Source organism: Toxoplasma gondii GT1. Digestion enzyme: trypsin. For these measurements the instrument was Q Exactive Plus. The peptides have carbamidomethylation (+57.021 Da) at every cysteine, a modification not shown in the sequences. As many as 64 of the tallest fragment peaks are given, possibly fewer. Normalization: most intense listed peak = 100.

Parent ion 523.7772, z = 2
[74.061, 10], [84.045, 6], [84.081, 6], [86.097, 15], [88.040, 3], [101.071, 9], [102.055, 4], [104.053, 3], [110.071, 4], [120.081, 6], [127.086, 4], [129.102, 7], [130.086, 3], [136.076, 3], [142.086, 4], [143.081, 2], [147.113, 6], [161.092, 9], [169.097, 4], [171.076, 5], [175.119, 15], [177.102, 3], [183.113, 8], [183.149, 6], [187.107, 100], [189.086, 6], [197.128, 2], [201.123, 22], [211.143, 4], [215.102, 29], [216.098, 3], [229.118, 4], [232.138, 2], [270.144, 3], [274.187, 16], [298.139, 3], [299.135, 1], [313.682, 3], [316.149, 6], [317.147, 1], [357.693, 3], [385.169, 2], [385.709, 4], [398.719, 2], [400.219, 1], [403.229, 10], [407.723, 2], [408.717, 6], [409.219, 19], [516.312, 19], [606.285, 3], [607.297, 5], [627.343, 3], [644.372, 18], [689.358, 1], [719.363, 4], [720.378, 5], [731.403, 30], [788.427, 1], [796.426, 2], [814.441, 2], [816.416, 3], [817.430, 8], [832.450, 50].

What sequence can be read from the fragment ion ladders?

Precursor (2+) at m/z 523.7772: neutral mass 1045.540 Da.

y series, read from the C-terminus, starting from water plus a proton (19.018):
y1 175.119: +156.101 = R
y2 274.187: +99.068 = V
y3 403.229: +129.042 = E
y4 516.312: +113.083 = L/I
y5 644.372: +128.060 = Q
y6 731.403: +87.031 = S
y7 832.450: +101.047 = T
MH+ minus the last y ion: 214.10 = a gap that fits D + V (order open)

From a start of one proton (1.007), the b ions read from the N-terminal end:
b2 215.102: +214.095 = a gap that fits D + V (order open)
b3 316.149: +101.047 = T

The steps fix {214.095}TSQLEVR, where a mass stands for residues that they leave open. Read L as L or I.

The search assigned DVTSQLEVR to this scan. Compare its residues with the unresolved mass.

214.095 Da is DV, whose residues add up to 214.095.
The peptide's calculated mass is 1045.540 Da.

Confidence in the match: 0.99
Labelled peaks: a(2) at 187.107, y(7) at 832.450, y(6) at 731.403, b(2) at 215.102, int(VT) at 201.123, y(4) at 516.312, y(5) at 644.372, y(2) at 274.187, immonium L/I at 86.097, y(1) at 175.119, y(3) at 403.229, immonium T at 74.061, immonium Q at 101.071, int(TS-CO) at 161.092, int(VT-H2O) at 183.113, immonium E-H2O at 84.045, int(TS) at 189.086, b(3) at 316.149, int(TS-H2O) at 171.076, int(EV) at 229.118, immonium E at 102.055, a(1) at 88.040, int(SQ) at 216.098, b(3)-H2O at 298.139, y(5)-H2O(2+) at 313.682, y(5)-NH3 at 627.343, y(6)-NH3(2+) at 357.693, y(7)-H2O at 814.441, b(4)-H2O at 385.169, y(7)-H2O(2+) at 407.723, int(TSQ) at 317.147, int(TSQ-H2O) at 299.135